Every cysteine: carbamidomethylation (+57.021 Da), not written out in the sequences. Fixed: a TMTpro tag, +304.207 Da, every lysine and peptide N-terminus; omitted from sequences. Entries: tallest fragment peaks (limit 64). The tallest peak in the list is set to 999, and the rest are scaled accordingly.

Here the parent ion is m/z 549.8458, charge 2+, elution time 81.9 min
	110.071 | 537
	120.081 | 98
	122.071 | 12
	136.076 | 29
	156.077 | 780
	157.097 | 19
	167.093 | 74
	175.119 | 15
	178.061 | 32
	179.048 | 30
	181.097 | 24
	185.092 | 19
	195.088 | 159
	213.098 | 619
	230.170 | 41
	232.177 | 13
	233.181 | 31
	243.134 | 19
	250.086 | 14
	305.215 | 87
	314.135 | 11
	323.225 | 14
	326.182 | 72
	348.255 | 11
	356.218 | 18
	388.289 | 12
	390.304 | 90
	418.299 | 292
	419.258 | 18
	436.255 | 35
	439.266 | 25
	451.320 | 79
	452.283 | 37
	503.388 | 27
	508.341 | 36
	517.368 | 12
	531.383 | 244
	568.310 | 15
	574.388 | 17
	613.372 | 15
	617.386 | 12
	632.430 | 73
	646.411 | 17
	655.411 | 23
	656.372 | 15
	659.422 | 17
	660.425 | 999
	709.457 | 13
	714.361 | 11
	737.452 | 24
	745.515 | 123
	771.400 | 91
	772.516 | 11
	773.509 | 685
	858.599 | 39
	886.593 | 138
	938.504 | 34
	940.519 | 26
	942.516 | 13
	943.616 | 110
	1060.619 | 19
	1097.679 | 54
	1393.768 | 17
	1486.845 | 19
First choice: LIELIGH
Confidence: tentative, 50%
Competing matches: LLELLGH (tentative, 50%)
Fragment matches (first sequence):
| m/z | ion |
|---|---|
| 660.425 | b3 |
| 156.077 | y1 |
| 773.509 | b4 |
| 213.098 | y2 |
| 110.071 | H immonium |
| 418.299 | b1 |
| 531.383 | b2 |
| 195.088 | y2-18 |
| 886.593 | b5 |
| 745.515 | a4 |
| 943.616 | b6 |
| 390.304 | a1 |
| 305.215 | cleaved tag |
| 632.430 | a3 |
| 326.182 | y3 |
| 858.599 | a5 |
| 503.388 | a2 |
| 439.266 | y4 |
| 243.134 | int(IE) |
| 356.218 | int(IEL) |
| 568.310 | y5 |

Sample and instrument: The sample originates from Rattus norvegicus. Sample conditions: material: hippocampus; time: aged (70 weeks old at start); tmt mix: ethanol gavage and water gavage rats; fraction: 10. The sample was digested using trypsin. Which instrument? Q Exactive HF.